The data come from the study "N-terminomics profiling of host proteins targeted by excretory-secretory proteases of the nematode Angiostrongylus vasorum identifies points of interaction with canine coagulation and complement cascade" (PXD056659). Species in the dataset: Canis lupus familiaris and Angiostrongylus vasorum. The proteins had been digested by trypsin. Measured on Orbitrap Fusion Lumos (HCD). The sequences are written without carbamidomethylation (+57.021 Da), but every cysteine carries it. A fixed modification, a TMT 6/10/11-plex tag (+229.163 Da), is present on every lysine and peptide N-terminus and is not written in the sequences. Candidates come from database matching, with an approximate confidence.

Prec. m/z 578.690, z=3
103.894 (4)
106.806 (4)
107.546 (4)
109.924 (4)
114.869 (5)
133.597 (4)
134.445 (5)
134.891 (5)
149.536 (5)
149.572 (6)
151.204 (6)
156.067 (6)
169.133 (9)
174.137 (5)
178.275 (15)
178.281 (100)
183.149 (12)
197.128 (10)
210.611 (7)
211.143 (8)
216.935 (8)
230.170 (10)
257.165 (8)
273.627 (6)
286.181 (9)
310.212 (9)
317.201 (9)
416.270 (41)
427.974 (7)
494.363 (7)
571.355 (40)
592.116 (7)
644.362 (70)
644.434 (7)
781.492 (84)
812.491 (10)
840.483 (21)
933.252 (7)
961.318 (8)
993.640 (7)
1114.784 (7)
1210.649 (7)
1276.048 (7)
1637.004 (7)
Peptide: SVPMPVLPLPVLSR
Reliability: firm
Modifications: only the fixed ones
Bond coverage: 7 of 13
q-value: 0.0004
Protein: Histidine-rich glycoprotein (FETUB, A0A8C0NY37)
Residues: 20-33
Neutral mass: 1733.048 Da
Cleavage: one end was not made by the enzyme
Fragment ions:
- VP-CO internal, 169.13
- LP-CO internal, 183.15
- VP internal, 197.13
- LP internal, 211.14
- whole tag, 230.17
- y5++, 286.18
- PVL internal, 310.21
- b1, 317.20
- b2, 416.27
- y5, 571.36
- b4, 644.36
- y7, 781.49
- a6, 812.49
- b6, 840.48
- y9, 993.64